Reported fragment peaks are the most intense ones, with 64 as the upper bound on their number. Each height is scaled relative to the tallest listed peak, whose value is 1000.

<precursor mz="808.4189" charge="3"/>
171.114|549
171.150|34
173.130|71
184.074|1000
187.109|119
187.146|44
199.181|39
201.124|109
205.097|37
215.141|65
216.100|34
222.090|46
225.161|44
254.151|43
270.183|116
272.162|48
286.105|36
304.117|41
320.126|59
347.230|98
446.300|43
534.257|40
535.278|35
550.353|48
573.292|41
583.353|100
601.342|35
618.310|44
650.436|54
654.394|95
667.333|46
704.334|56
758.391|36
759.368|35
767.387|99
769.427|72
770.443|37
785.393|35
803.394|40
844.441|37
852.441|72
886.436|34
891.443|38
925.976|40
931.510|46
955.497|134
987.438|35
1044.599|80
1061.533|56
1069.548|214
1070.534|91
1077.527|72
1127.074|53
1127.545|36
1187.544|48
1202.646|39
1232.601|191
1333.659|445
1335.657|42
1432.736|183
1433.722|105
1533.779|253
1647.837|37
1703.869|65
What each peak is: 347.230 = y3 +TVK | 446.300 = y4 +V | 583.353 = y5 +H | 654.394 = y6 +A | 769.427 = y7 +D | 955.497 = y8 +W | 1069.548 = y9 +N | 535.278 = y9^2 | 1232.601 = y10 +Y | 1333.659 = y11 +T | 667.333 = y11^2 | 1432.736 = y12 +V | 1533.779 = y13 +T | 767.387 = y13^2 | 1703.869 = y15 +GL | 852.441 = y15^2 | 925.976 = y16^2 +F | 1077.527 = y19^2 +STD | 1127.074 = y20^2 +V | 171.114 = b2 +AV | 270.183 = b3 +V | 573.292 = b6 +STD | 215.141 = y4-17^2 | 758.391 = y13-18^2 | 759.368 = b8-18 | 173.130 = internal TV-28 | 187.109 = internal VS | 201.124 = internal TV | 205.097 = internal FG | 254.151 = internal GLT-18 | 272.162 = internal GLT | 286.105 = internal STD-18 | 304.117 = internal STD | 320.126 = internal DFG
Top candidate: AVVSTDFGLTVTYNWDAHVTVK
Probability correct: 0.99
Next best: none found
Modifications: none
Molecular formula: C111H167N27O34
Theoretical neutral mass: 2422.2169 Da
Mass error: +7.4 ppm
Bonds covered: 15 of 21
Organism: Equus caballus
Measured neutral mass: 2422.235 Da
Residues the ladder does not order: A1-V2, S4-D6, G8-L9, T20-K22

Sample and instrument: Organism(s): Equus caballus. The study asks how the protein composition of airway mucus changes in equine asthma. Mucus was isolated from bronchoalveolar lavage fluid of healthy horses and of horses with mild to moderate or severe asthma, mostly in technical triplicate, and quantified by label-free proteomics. Sample conditions: material: airway mucus from bronchoalveolar lavage fluid; extract: Alcian Blue precipitated mucus pellet, FASP tryptic digest. The digestion used trypsin. Data were collected with HCD fragmentation on Q Exactive HF.